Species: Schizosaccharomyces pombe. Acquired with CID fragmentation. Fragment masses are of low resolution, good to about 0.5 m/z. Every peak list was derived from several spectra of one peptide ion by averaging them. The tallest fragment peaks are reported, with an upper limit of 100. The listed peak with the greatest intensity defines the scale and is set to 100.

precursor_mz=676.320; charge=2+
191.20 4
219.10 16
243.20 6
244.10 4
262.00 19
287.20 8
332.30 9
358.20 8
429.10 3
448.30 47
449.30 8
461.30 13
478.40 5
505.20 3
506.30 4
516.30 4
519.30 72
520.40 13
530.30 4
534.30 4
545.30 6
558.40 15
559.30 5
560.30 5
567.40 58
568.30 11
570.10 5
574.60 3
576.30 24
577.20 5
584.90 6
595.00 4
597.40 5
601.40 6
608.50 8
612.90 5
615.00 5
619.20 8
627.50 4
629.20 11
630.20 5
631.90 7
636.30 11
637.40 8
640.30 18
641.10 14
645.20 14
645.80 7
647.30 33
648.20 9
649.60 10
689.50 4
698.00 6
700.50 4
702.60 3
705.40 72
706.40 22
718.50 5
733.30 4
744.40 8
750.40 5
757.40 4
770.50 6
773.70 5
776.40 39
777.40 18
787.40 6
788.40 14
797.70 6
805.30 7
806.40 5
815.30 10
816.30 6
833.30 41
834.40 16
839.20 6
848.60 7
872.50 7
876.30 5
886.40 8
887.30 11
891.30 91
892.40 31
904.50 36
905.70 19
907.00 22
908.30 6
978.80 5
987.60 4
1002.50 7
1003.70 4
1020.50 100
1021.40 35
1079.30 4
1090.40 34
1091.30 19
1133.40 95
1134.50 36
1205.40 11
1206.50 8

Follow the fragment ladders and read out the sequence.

The precursor is at m/z 676.320, its charge is 2+, and its neutral mass is 1350.625 Da.

Reading from the C-terminal end, the y series starts at water plus a proton (19.018):
y2 262.00: +242.98 = perhaps D + K/Q, or E + N, or G + W, or R + S (order unknown)
y3 448.30: +186.30 = W
y4 519.30: +71.00 = A
y5 705.40: +186.10 = W
y6 776.40: +71.00 = A
y7 891.30: +114.90 = D
y8 1020.50: +129.20 = E
y9 1133.40: +112.90 = L/I
End of the y ladder to MH+: 218.23 = perhaps A + F, or A + M(+15.99), or C + D, or M + S (order unknown)

Take a proton (1.007) as the start and read the b series from the N-terminus:
b2 219.10: +218.09 = perhaps A + F, or A + M(+15.99), or C + D, or M + S (order unknown)
b3 332.30: +113.20 = L/I
b4 461.30: +129.00 = E
b5 576.30: +115.00 = D
b6 647.30: +71.00 = A
b7 833.30: +186.00 = W
b8 904.50: +71.20 = A
b9 1090.40: +185.90 = W
b10 1205.40: +115.00 = D
Spacing between the final b ion and MH+ minus water: 128.22 = K/Q

What the steps support is (218.09 Da)LEDAWAWD(K/Q); they leave the rest open. L = Leu or Ile.

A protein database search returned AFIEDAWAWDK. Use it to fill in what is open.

Gap 218.09 -> AF (218.106)
Its calculated mass is 1350.624 Da, and the precursor gives 1350.625.

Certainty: near certain
What each peak is:
  191.20 a2
  219.10 b2
  262.00 y2
  332.30 b3
  448.30 y3
  449.30 y3 13C
  461.30 b4
  519.30 y4
  520.40 y4 13C
  558.40 b5-H2O or y9-H2O(2+)
  567.40 y9(2+)
  576.30 b5
  577.20 b5 13C
  629.20 b6-H2O
  630.20 b6-H2O 13C
  647.30 b6
  648.20 b6 13C
  705.40 y5
  706.40 y5 13C
  776.40 y6
  777.40 y6 13C
  815.30 b7-H2O
  816.30 b7-H2O 13C
  833.30 b7
  834.40 b7 13C
  886.40 b8-H2O
  891.30 y7
  892.40 y7 13C
  904.50 b8
  1002.50 y8-H2O
  1020.50 y8
  1021.40 y8 13C
  1090.40 b9
  1091.30 b9 13C
  1133.40 y9
  1134.50 y9 13C
  1205.40 b10
  1206.50 b10 13C